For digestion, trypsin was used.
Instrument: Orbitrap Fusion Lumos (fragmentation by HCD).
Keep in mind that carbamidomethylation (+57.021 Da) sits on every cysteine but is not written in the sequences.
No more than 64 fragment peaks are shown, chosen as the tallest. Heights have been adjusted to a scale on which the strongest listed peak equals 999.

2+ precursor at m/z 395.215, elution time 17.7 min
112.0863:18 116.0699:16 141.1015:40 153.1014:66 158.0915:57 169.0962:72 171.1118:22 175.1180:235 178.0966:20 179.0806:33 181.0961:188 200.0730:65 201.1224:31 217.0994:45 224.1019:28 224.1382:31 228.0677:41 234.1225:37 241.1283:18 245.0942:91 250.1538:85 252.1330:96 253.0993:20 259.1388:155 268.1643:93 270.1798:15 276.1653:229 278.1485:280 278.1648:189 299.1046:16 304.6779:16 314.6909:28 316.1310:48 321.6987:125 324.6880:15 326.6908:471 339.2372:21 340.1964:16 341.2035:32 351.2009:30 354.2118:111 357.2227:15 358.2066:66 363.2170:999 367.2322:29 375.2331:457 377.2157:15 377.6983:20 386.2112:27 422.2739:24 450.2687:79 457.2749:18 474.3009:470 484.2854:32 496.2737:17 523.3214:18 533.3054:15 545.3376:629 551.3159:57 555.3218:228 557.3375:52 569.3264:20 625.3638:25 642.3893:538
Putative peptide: M[Oxidation]PAVISR [0.99]
Formula: C33H60N10O10S | Calculated monoisotopic mass: 788.4215 Da | Matched intensity: 63% | Observed mass: 788.415 Da | Cleavage: one end was not made by the enzyme | Order not shown by the fragments: I5-S6
Peak labels: 363.2170 precursor-64^2 | 545.3376 y5 | 642.3893 y6 | 474.3009 y4 | 375.2331 y3 | 175.1180 y1 | 181.0961 b2-64 | 321.6987 y6^2 | 252.1330 b3-64 | 268.1643 internal-PAV | 245.0942 b2 | 169.0962 internal-PA | 358.2066 y3-17 | 551.3159 b6-64 | 158.0915 y1-17 | 316.1310 b3 | 217.0994 a2 | 141.1015 internal-PA-28 | 201.1224 internal-IS | 351.2009 b4-64 | 386.2112 precursor-18^2 | 625.3638 y6-17 | 171.1118 internal-AV | 112.0863 imm R-17 | 457.2749 y4-17 | 357.2227 y3-18